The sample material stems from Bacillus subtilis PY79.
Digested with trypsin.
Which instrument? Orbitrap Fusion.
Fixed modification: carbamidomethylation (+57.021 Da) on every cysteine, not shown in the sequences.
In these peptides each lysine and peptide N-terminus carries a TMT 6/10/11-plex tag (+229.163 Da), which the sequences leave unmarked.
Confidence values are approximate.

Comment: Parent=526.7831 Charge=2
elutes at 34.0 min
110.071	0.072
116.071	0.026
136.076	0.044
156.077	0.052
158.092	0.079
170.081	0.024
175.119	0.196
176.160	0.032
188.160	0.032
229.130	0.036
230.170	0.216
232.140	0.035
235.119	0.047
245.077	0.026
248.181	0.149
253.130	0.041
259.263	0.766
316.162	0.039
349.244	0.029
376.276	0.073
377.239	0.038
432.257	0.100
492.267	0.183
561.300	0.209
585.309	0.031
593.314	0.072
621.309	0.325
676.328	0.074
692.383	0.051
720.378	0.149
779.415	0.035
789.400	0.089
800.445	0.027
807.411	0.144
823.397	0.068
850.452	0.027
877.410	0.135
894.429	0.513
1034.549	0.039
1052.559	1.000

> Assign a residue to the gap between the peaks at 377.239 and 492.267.
The peaks are 115.028 apart, matching aspartate (D) with residue mass 115.027.

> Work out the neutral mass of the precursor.
M = (m/z − 1.00728) × 2 = 1051.552 Da.

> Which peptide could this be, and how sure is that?
* FDEVSAR - near certain, 99%

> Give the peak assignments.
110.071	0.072 [n/a]
116.071	0.026 [n/a]
136.076	0.044 [n/a]
156.077	0.052 [n/a]
158.092	0.079 [y1-NH3]
170.081	0.024 [n/a]
175.119	0.196 [y1]
176.160	0.032 [n/a]
188.160	0.032 [n/a]
229.130	0.036 [y2-NH3]
230.170	0.216 [intact tag]
232.140	0.035 [n/a]
235.119	0.047 [n/a]
245.077	0.026 [n/a]
248.181	0.149 [n/a]
253.130	0.041 [n/a]
259.263	0.766 [n/a]
316.162	0.039 [y3-NH3]
349.244	0.029 [a1]
376.276	0.073 [n/a]
377.239	0.038 [b1]
432.257	0.100 [y4]
492.267	0.183 [b2]
561.300	0.209 [y5]
585.309	0.031 [n/a]
593.314	0.072 [a3]
621.309	0.325 [b3]
676.328	0.074 [y6]
692.383	0.051 [a4]
720.378	0.149 [b4]
779.415	0.035 [a5]
789.400	0.089 [b5-H2O]
800.445	0.027 [n/a]
807.411	0.144 [b5]
823.397	0.068 [n/a]
850.452	0.027 [n/a]
877.410	0.135 [n/a]
894.429	0.513 [n/a]
1034.549	0.039 [n/a]
1052.559	1.000 [precursor]

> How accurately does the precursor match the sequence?
Error in ppm: +1.5 (calculated m/z 526.7823).

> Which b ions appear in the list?
b1, b2, b3, b4 and b5.

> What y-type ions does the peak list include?
y1, y4, y5 and y6.